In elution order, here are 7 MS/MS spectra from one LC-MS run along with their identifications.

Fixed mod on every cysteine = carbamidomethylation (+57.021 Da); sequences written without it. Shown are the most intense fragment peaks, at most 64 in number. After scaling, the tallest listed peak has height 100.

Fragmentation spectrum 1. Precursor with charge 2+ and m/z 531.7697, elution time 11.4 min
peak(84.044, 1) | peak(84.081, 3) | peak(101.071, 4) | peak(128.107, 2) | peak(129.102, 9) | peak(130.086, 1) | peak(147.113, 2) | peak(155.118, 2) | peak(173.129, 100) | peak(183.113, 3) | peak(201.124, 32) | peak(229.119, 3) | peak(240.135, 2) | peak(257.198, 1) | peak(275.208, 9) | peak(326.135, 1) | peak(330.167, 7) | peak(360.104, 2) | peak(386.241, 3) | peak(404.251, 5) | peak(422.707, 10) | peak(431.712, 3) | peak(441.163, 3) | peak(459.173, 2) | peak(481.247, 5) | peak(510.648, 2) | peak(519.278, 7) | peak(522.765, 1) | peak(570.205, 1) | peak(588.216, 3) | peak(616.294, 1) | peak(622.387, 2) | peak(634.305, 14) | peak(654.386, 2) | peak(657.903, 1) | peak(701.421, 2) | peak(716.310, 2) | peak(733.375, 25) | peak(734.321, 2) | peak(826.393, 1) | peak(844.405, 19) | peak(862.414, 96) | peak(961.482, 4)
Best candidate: TVEVDDEKK
Posterior probability: 0.99
Precursor error: +0.7 ppm; Intensity explained: 92%; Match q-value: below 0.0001; From protein: Ribosomal protein RPS6 (TGRH88_009220, A0A7J6KCE7); Residues: 73-81; Neutral mass: 1061.525 Da; Order taken from the database: none
Annotation:
- 84.04: immonium E-H2O
- 84.08: immonium K-NH3
- 129.10: y1-H2O
- 130.09: y1-NH3
- 147.11: y1
- 173.13: a2
- 183.11: b2-H2O
- 201.12: b2
- 229.12: int. VE
- 257.20: y2-H2O
- 275.21: y2
- 330.17: b3
- 360.10: int. DDE
- 386.24: y3-H2O
- 404.25: y3
- 422.71: y7-H2O(2+)
- 431.71: y7(2+)
- 459.17: int. EVDD
- 481.25: y8(2+)
- 519.28: y4
- 522.77: precursor-H2O(2+)
- 616.29: y5-H2O
- 634.31: y5
- 733.38: y6
- 844.41: y7-H2O
- 862.41: y7
- 961.48: y8

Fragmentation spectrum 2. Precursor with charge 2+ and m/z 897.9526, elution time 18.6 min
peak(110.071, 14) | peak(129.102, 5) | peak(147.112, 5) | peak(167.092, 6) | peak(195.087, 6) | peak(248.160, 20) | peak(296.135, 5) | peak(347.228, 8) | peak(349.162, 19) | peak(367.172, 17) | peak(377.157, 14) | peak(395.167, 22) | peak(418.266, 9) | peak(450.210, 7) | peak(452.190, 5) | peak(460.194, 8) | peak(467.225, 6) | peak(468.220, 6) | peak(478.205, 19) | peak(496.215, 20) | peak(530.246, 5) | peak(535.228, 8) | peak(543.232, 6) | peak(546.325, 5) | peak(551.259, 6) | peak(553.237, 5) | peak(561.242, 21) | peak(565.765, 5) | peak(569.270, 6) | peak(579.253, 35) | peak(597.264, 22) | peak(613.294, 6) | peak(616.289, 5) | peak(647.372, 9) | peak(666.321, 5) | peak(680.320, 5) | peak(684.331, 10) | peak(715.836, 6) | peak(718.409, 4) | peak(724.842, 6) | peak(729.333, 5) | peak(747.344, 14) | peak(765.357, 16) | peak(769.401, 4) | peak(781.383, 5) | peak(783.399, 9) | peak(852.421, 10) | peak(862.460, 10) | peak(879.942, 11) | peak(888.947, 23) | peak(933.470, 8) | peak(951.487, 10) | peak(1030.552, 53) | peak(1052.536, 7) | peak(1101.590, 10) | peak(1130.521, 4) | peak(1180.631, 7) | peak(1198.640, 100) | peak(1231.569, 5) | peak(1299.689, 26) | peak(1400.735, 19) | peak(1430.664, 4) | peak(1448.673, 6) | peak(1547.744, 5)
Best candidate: EAGHTTPAPAGSATQAVTK
Posterior probability: 0.99
Precursor error: -0.1 ppm; Intensity explained: 78%; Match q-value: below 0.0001; From protein: Transmembrane protein (TGME49_311230, A0A125YPQ0); Residues: 3738-3756; Neutral mass: 1793.891 Da; Order taken from the database: E1-G3, P9-A10, G11-S12
Annotation:
- 110.07: immonium H
- 129.10: y1-H2O
- 147.11: y1
- 167.09: int. GH-CO
- 195.09: int. GH
- 248.16: y2
- 296.14: int. GHT
- 347.23: y3
- 367.17: a4
- 377.16: b4-H2O
- 395.17: b4
- 418.27: y4
- 467.23: b10(2+)
- 468.22: a5
- 478.21: b5-H2O
- 496.22: b5
- 530.25: b12-H2O(2+)
- 546.33: y5
- 565.77: b13-H2O(2+)
- 569.27: a6
- 579.25: b6-H2O
- 597.26: b6
- 616.29: b14-H2O(2+)
- 647.37: y6
- 680.32: b15-H2O(2+)
- 715.84: b16-H2O(2+)
- 718.41: y7
- 724.84: b16(2+)
- 747.34: b8-H2O
- 765.36: b8
- 769.40: y16(2+)
- 862.46: y9
- 888.95: precursor-H2O(2+)
- 1030.55: y11
- 1101.59: y12
- 1130.52: b13-H2O
- 1180.63: y13-H2O
- 1198.64: y13
- 1231.57: b14-H2O
- 1299.69: y14
- 1400.74: y15
- 1430.66: b16-H2O
- 1448.67: b16
- 1547.74: b17

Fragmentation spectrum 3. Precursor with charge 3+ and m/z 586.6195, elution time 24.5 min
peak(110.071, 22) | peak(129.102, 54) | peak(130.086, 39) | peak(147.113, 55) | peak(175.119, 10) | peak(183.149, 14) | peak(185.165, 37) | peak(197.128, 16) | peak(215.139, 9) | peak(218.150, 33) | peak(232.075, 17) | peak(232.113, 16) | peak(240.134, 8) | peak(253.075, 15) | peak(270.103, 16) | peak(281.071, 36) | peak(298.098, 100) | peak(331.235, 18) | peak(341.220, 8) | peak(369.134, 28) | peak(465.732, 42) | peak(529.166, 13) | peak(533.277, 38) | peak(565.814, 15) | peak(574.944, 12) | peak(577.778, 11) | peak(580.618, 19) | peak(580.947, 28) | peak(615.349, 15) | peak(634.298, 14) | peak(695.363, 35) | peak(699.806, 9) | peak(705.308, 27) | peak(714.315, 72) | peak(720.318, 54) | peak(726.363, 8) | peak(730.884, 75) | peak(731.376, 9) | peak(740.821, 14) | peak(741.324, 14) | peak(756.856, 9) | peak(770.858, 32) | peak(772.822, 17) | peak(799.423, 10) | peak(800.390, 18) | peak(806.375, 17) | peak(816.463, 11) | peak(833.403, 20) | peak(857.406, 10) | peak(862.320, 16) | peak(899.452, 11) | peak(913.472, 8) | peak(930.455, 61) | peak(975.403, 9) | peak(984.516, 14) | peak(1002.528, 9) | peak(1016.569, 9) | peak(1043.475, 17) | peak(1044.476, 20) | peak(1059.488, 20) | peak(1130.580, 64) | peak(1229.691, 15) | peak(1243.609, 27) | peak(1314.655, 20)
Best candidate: CHACVGGTVVRDDIAK
Posterior probability: 0.99
Precursor error: +1.0 ppm; Intensity explained: 52%; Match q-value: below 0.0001; From protein: RNA helicase (TGME49_250770, A0A125YLG2); Residues: 138-153; Neutral mass: 1756.837 Da; Order taken from the database: T8-V9, V10-D13
Annotation:
- 110.07: immonium H
- 129.10: y1-H2O
- 130.09: y1-NH3
- 147.11: y1
- 218.15: y2
- 232.08: int. AC
- 270.10: a2
- 298.10: b2
- 331.24: y3
- 369.13: b3
- 529.17: b4
- 533.28: y15(3+)
- 565.81: y11(2+)
- 580.62: precursor-H2O(3+)
- 580.95: precursor-NH3(3+)
- 615.35: y12(2+)
- 695.36: y13(2+)
- 705.31: b13-H2O(2+)
- 714.32: b13(2+)
- 730.88: y14(2+)
- 770.86: b14(2+)
- 806.38: b15(2+)
- 816.46: y7
- 1016.57: y9
- 1229.69: y12

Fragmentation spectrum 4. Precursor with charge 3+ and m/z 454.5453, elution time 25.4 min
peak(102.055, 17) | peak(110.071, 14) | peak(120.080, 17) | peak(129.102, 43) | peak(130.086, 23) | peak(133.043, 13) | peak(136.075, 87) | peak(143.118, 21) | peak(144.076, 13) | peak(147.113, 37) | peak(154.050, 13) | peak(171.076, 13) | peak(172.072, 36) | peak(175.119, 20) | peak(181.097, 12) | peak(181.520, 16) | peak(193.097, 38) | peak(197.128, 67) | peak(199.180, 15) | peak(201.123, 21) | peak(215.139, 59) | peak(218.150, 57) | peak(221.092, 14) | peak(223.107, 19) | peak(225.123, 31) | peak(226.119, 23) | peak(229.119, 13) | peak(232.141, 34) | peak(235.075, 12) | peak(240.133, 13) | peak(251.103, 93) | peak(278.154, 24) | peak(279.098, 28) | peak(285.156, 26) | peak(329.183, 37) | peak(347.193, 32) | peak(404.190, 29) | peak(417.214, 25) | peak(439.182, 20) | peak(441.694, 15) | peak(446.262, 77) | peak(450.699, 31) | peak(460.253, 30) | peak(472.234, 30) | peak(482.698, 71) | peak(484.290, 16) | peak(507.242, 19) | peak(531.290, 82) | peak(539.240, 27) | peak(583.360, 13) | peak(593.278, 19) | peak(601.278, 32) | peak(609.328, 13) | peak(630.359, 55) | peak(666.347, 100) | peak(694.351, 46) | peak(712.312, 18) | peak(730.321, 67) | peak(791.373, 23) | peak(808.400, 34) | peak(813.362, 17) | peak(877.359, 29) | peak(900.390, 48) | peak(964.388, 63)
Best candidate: NGLISM[+15.9949]EEGHMK
Posterior probability: 0.99
Precursor error: +1.9 ppm; Intensity explained: 34%; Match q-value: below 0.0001; From protein: Nuclear factor NF7 (TGME49_248810, S8ES02); Residues: 409-420; Neutral mass: 1360.614 Da; Order taken from the database: N1-G2, G9-H10
Annotation:
- 102.06: immonium E
- 110.07: immonium H
- 129.10: y1-H2O
- 130.09: y1-NH3
- 144.08: a2
- 147.11: y1
- 172.07: b2
- 278.15: y2
- 285.16: b3
- 439.18: y7(2+)
- 450.70: y8-CH4SO(2+)
- 472.23: y4
- 482.70: y8(2+)
- 507.24: y9-CH4SO(2+)
- 539.24: y9(2+)
- 601.28: y5
- 712.31: y6-H2O
- 730.32: y6
- 813.36: y7-CH4SO
- 877.36: y7
- 900.39: y8-CH4SO
- 964.39: y8

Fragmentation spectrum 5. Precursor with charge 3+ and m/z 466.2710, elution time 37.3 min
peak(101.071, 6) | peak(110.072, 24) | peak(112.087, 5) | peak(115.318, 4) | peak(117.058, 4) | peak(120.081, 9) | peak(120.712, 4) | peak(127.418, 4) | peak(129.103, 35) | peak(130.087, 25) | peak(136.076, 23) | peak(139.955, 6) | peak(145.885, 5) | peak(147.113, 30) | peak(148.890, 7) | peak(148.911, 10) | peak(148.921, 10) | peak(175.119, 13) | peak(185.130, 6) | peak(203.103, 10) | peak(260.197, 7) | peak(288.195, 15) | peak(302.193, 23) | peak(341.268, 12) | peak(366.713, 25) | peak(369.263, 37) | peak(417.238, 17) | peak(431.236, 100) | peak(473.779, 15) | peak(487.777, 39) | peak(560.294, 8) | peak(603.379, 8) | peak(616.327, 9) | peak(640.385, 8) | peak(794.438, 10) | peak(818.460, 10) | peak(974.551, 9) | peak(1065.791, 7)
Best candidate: RLVPHEELYLK
Posterior probability: 0.99
Precursor error: +2.7 ppm; Intensity explained: 69%; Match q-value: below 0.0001; From protein: peptidylprolyl isomerase (TGME49_320640, S8FD30); Residues: 167-177; Neutral mass: 1395.791 Da; Order taken from the database: R1-V3, P4-H5
Annotation:
- 110.07: immonium H
- 112.09: immonium R-NH3
- 129.10: y1-H2O
- 130.09: y1-NH3
- 136.08: immonium Y
- 147.11: y1
- 260.20: y2
- 302.19: b5(2+)
- 341.27: a3
- 366.71: b6(2+)
- 369.26: b3
- 431.24: b7(2+)
- 487.78: b8(2+)
- 603.38: b5
- 794.44: y6
- 974.55: b8

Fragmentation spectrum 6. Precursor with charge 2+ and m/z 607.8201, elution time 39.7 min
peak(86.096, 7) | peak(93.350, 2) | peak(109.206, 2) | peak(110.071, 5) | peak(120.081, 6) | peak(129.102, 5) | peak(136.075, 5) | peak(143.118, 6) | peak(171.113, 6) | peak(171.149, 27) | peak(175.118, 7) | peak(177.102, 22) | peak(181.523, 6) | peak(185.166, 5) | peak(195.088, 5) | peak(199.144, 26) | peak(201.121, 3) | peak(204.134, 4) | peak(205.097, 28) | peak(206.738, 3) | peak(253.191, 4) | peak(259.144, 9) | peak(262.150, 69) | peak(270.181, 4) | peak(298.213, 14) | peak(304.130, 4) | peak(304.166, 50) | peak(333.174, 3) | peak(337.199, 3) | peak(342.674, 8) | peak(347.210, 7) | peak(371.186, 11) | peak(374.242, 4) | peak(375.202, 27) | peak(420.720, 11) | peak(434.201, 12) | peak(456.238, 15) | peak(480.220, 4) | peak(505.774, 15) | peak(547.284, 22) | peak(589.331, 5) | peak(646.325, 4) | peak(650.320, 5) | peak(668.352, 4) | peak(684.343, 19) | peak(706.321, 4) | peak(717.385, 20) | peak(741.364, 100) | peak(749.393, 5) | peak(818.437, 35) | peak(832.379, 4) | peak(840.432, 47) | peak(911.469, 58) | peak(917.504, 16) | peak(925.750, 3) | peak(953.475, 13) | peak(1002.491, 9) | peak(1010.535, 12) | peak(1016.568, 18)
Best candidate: GFVAVGHLGDSR
Posterior probability: 0.99
Precursor error: +4.3 ppm; Intensity explained: 70%; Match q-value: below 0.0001; From protein: Serine-threonine phosophatase 2C (PP2C) (TGME49_231850, A0A125YZ64); Residues: 155-166; Neutral mass: 1213.626 Da; Order taken from the database: G1-F2, G9-D10
Annotation:
- 86.10: immonium L/I
- 110.07: immonium H
- 120.08: immonium F
- 143.12: int. VA-CO
- 171.11: int. VA
- 175.12: y1
- 177.10: a2
- 195.09: int. GH
- 205.10: b2
- 262.15: y2
- 270.18: int. VAV
- 304.17: b3
- 342.67: y6(2+)
- 347.21: a4
- 371.19: y7(2+)
- 375.20: b4
- 420.72: y8(2+)
- 434.20: y4
- 456.24: y9(2+)
- 505.77: y10(2+)
- 547.28: y5
- 668.35: b7
- 684.34: y6
- 741.36: y7
- 840.43: y8
- 911.47: y9
- 953.48: b10
- 1010.54: y10

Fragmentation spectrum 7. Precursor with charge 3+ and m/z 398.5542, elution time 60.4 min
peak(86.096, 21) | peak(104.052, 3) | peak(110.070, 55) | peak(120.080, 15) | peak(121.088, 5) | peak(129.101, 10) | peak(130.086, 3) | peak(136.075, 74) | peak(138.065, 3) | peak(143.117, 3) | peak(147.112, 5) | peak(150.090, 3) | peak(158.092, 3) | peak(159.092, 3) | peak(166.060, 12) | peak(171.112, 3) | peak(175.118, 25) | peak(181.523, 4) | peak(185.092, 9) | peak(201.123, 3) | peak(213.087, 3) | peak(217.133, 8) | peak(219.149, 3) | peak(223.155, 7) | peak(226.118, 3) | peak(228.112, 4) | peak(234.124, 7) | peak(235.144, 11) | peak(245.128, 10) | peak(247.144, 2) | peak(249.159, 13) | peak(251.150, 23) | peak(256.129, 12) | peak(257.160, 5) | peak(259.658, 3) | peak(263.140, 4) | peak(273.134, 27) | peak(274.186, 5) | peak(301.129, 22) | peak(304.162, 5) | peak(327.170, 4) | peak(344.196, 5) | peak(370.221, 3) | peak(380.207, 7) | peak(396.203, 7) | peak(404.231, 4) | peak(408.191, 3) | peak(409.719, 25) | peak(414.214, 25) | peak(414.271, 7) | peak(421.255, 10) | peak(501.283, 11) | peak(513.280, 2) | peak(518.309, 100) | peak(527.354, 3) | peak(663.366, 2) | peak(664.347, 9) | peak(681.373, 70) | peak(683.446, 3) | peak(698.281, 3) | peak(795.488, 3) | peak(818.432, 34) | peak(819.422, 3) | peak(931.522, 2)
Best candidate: VYIHYPFVR
Posterior probability: 0.99
Precursor error: +1.2 ppm; Intensity explained: 79%; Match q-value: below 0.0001; From protein: ALG11 mannosyltransferase N-terminal domain-containing protein (TGME49_246982, S8EV72); Residues: 426-434; Neutral mass: 1192.641 Da; Order taken from the database: V1-Y2
Annotation:
- 86.10: immonium L/I
- 110.07: immonium H
- 120.08: immonium F
- 136.08: immonium Y
- 158.09: y1-NH3
- 175.12: y1
- 219.15: int. FV-CO
- 223.16: int. IH-CO
- 235.14: a2
- 245.13: b2-H2O
- 247.14: int. FV
- 251.15: int. IH
- 257.16: y2-NH3
- 259.66: y4(2+)
- 263.14: b2
- 273.13: int. HY-CO
- 274.19: y2
- 301.13: int. HY
- 344.20: int. PFV
- 404.23: y3-NH3
- 408.19: int. YPF
- 409.72: y6(2+)
- 414.21: int. YIH
- 421.26: y3
- 501.28: y4-NH3
- 513.28: b4
- 518.31: y4
- 664.35: y5-NH3
- 681.37: y5
- 818.43: y6
- 931.52: y7

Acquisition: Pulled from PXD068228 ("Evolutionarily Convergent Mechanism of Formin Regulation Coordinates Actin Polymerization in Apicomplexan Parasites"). The sample is from Toxoplasma gondii ME49. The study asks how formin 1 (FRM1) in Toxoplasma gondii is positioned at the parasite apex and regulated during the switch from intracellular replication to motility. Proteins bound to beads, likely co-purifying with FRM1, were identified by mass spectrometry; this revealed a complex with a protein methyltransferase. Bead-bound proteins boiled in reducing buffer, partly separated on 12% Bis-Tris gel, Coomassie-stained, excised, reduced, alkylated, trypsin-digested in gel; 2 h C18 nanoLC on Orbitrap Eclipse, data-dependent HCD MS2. Conditions of this sample: strain: ME49; extract: in-gel tryptic digest. Digestion: trypsin. Spectra from Orbitrap Eclipse.